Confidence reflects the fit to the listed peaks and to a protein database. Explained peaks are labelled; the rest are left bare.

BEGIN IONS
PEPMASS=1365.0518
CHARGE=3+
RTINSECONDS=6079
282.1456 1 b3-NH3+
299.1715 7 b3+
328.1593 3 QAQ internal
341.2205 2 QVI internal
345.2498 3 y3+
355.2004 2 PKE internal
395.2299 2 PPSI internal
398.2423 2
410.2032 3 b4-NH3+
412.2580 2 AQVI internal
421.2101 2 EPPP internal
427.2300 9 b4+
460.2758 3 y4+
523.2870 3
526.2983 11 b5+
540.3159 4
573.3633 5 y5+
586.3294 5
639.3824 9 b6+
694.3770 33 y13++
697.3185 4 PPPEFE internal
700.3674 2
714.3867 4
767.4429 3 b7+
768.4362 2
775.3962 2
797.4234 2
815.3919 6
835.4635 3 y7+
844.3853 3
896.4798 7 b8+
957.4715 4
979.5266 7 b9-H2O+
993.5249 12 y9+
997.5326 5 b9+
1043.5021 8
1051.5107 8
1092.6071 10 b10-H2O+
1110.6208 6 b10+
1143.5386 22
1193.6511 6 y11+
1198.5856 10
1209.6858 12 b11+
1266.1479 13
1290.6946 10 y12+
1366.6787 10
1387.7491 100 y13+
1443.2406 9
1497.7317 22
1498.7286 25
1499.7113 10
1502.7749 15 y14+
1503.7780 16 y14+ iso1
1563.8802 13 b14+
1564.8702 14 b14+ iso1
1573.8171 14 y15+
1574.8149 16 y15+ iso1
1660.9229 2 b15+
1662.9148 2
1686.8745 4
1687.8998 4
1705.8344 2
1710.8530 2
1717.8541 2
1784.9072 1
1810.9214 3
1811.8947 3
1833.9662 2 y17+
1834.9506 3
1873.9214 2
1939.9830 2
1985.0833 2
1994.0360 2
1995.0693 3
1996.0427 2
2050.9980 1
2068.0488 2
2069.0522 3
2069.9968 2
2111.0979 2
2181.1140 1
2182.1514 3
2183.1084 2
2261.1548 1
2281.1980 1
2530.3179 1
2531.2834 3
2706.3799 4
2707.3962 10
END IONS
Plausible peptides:
1) VQAQVIQETIVPKEPPPEFEFIADPPSISAFDLDVVK - secure
Modifications: none; Elemental formula: C190H294N42O58; Measured neutral mass: 4092.134 Da; Residues the ladder does not order: V1-A3, P12-E14, P16-E20, F21-I22, S27-I28, S29-A30, F31-D32, V35-K37

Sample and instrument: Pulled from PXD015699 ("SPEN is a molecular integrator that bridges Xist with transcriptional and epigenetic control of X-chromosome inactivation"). organism=Mus musculus. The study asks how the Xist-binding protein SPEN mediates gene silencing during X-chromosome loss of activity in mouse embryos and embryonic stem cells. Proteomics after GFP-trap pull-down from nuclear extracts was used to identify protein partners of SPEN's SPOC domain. Sample conditions: material: nuclear extract; extract: GFP-trap immunoprecipitate. Enzyme: trypsin. Instrument: Q Exactive HF-X, HCD.